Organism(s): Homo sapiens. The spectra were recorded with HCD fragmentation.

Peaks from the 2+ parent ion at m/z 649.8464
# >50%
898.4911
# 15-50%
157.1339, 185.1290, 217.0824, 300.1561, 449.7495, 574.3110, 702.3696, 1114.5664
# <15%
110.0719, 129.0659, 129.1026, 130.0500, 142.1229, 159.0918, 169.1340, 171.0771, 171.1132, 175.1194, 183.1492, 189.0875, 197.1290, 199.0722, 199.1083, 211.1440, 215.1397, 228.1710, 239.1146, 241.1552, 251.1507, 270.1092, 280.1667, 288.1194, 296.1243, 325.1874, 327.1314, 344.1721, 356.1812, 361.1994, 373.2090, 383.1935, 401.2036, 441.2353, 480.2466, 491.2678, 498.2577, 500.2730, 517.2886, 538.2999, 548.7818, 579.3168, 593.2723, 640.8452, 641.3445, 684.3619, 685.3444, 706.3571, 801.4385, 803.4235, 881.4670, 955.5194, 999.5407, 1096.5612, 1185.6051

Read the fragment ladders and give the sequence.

From precursor m/z 649.8464 and charge 2+, the neutral mass comes to 1297.678 Da.

We read the y series from the C-terminus, starting from water plus a proton (19.018):
y1 175.1194: +156.1016 = R
y2 361.1994: +186.0800 = W
y 517.2886: +156.0892 = possibly R, or G + V
y 574.3110: +57.0224 = G
y 702.3696: +128.0586 = Q
y 801.4385: +99.0689 = V
y 898.4911: +97.0526 = P
y 999.5407: +101.0496 = T
y 1114.5664: +115.0257 = D
y 1185.6051: +71.0387 = A
Step from the last y ion to MH+: 113.08 = L/I

With a proton (1.007) as the starting point, the b ladder from the N-terminus reads:
b2 185.1290: +184.1217 = possibly A + L/I
b3 300.1561: +115.0271 = D
b4 401.2036: +101.0475 = T
b5 498.2577: +97.0541 = P

Reading, N- to C-terminus: LADTPVQG[156.0892 Da]WR (unresolved stretches are given as masses). I and L are not distinguished.

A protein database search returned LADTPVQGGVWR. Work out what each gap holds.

- GV: calculated 156.090, observed 156.0892
Calculated mass 1297.678 Da; observed 1297.678 Da.

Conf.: confident
Fragment matches: 175.1194 y1, 361.1994 y2, 517.2886 y4, 574.3110 y5, 702.3696 y6, 801.4385 y7, 898.4911 y8, 449.7495 y8^2, 999.5407 y9, 500.2730 y9^2, 1114.5664 y10, 1185.6051 y11, 185.1290 b2, 300.1561 b3, 401.2036 b4, 498.2577 b5, 344.1721 y2-17, 685.3444 y6-17, 881.4670 y8-17, 441.2353 y8-17^2, 491.2678 y9-18^2, 1096.5612 y10-18, 548.7818 y10-18^2, 383.1935 b4-18, 480.2466 b5-18, 579.3168 b6-18, 157.1339 a2, 373.2090 a4, 640.8452 precursor-18^2, 169.1340 int. PV-28, 171.1132 int. TP-28, 189.0875 int. DT-28, 197.1290 int. PV, 199.0722 int. DT-18, 199.1083 int. TP, 217.0824 int. DT, 270.1092 int. ADT-18, 288.1194 int. ADT, 325.1874 int. PVQ, 538.2999 int. PVQGGV, 159.0918 imm(W), 641.3445 precursor-18^2+i